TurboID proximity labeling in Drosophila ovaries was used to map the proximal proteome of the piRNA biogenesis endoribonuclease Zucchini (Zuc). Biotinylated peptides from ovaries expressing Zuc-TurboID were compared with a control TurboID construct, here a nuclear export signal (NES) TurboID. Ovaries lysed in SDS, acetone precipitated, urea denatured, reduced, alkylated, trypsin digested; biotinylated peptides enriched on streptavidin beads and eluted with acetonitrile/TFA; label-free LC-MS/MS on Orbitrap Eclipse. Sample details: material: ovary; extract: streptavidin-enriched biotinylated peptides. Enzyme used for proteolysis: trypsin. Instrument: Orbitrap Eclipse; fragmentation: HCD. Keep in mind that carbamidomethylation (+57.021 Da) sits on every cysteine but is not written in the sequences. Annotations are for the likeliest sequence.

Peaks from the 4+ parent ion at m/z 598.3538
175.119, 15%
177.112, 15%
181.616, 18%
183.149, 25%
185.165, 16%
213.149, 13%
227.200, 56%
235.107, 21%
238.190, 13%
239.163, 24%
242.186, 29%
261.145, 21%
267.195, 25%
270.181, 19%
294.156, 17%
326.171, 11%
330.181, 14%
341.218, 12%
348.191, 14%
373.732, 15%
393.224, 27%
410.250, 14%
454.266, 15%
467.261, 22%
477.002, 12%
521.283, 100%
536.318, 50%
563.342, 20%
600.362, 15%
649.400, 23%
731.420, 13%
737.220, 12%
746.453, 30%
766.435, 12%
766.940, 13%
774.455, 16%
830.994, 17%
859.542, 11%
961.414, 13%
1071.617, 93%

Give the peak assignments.
175.119: y1
536.318: y4
649.400: y5
746.453: y6
373.732: y6^2
859.542: y7
1071.617: y9
600.362: y10^2
294.156: b3
393.224: b4
521.283: b5
261.145: b5^2
731.420: b7
766.435: b14^2
235.107: int(SF)
242.186: int(IK)
326.171: int(PDI)
330.181: int(LSF-H2O)
348.191: int(LSF)
454.266: int(IKPD)
766.940: b14^2+i

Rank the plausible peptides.
#1 HGVVQPLLSFIKPDIPITFLR [99%]